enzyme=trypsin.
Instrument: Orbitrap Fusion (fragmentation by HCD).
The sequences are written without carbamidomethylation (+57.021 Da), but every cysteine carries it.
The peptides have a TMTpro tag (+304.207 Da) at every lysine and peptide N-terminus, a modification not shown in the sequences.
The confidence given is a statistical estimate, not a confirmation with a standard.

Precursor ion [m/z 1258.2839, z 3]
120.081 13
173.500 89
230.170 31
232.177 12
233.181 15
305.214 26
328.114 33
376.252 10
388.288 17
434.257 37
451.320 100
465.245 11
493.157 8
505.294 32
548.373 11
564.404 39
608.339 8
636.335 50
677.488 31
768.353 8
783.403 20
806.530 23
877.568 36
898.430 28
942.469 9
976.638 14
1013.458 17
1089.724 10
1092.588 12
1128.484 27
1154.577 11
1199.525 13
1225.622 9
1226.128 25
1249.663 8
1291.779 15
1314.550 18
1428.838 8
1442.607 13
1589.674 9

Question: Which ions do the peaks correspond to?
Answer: 451.320 y1 | 636.335 b3 | 564.404 y2 | 434.257 b1 | 877.568 y5 | 328.114 internal-PDD | 505.294 b2 | 677.488 y3 | 898.430 b5 | 1128.484 b7 | 305.214 intact tag | 806.530 y4 | 783.403 b4 | 1314.550 b9 | 1013.458 b6 | 1291.779 y9 | 976.638 y6 | 1442.607 b10 | 120.081 imm(F) | 1199.525 b8 | 1092.588 y17++ | 1089.724 y7 | 1589.674 b11 | 493.157 internal-FDDD | 608.339 a3 | 1428.838 y10

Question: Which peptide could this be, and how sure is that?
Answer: EAMFDDDADQFPDDLSLDHSDLVAELLK
Certainty: secure, 99%

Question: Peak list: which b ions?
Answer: b1, b2, b3, b4, b5, b6, b7, b8, b9, b10 and b11.

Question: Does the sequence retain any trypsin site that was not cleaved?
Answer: No missed cleavages.

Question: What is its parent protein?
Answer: CLIP-associating protein 2 (Clasp2, Q99JD4), residues 1030 to 1057.